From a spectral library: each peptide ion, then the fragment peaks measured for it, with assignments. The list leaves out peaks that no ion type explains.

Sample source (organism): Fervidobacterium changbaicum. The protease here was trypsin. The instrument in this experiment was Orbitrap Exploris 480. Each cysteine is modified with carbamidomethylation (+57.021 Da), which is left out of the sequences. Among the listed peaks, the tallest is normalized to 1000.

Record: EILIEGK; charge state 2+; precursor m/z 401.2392
mz:129.102 ab:476 y(1)-H2O; mz:130.086 ab:161 y(1)-NH3; mz:147.113 ab:284 y(1); mz:186.124 ab:188 y(2)-H2O; mz:187.108 ab:69 y(2)-NH3;
mz:199.181 ab:239 IL-CO internal; mz:204.134 ab:1000 y(2); mz:227.176 ab:138 IL internal; mz:243.134 ab:53 b(2); mz:280.176 ab:46 y(5)(2+);
mz:315.167 ab:524 y(3)-H2O; mz:333.177 ab:574 y(3); mz:446.261 ab:640 y(4); mz:559.346 ab:442 y(5); mz:672.425 ab:59 y(6)
Confidence: firm

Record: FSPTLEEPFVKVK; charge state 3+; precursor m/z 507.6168
mz:120.081 ab:1000 Imm-F; mz:129.102 ab:450 y(1)-H2O; mz:147.113 ab:153 y(1); mz:171.112 ab:114 PT-CO internal; mz:181.097 ab:121 PT-H2O internal;
mz:187.143 ab:114 TL-CO internal; mz:199.107 ab:116 PT internal; mz:207.113 ab:456 a(2); mz:215.140 ab:60 TL internal; mz:228.172 ab:54 y(2)-H2O;
mz:235.106 ab:106 b(2); mz:243.135 ab:62 LE internal; mz:246.181 ab:107 y(2); mz:359.237 ab:99 y(6)(2+); mz:374.278 ab:79 y(3);
mz:441.235 ab:65 PTLE internal; mz:473.342 ab:90 y(4); mz:570.277 ab:71 PTLEE internal; mz:620.412 ab:57 y(5); mz:717.460 ab:152 y(6);
mz:846.511 ab:73 y(7); mz:975.542 ab:61 y(8); mz:1088.632 ab:74 y(9); mz:1189.661 ab:55 y(10)
Confidence: firm

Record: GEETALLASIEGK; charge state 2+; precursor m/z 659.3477
mz:129.102 ab:896 y(1)-H2O; mz:147.113 ab:424 y(1); mz:159.076 ab:554 a(2); mz:187.071 ab:1000 b(2); mz:204.134 ab:363 y(2);
mz:315.167 ab:310 y(3)-H2O; mz:316.115 ab:325 b(3); mz:333.176 ab:241 y(3); mz:446.258 ab:228 y(4); mz:533.293 ab:316 y(5);
mz:604.331 ab:561 y(6); mz:717.415 ab:722 y(7); mz:830.505 ab:554 y(8); mz:901.530 ab:321 y(9); mz:1002.592 ab:225 y(10)
Confidence: firm

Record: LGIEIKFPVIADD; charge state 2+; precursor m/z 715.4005
mz:120.081 ab:590 Imm-F; mz:134.044 ab:540 y(1); mz:143.118 ab:404 a(2); mz:171.113 ab:258 b(2); mz:231.060 ab:305 y(2)-H2O;
mz:249.072 ab:1000 y(2); mz:300.155 ab:497 GIE internal; mz:320.109 ab:337 y(3); mz:413.241 ab:713 b(4); mz:629.309 ab:550 y(6);
mz:801.487 ab:608 b(7); mz:997.606 ab:882 b(9)
Confidence: firm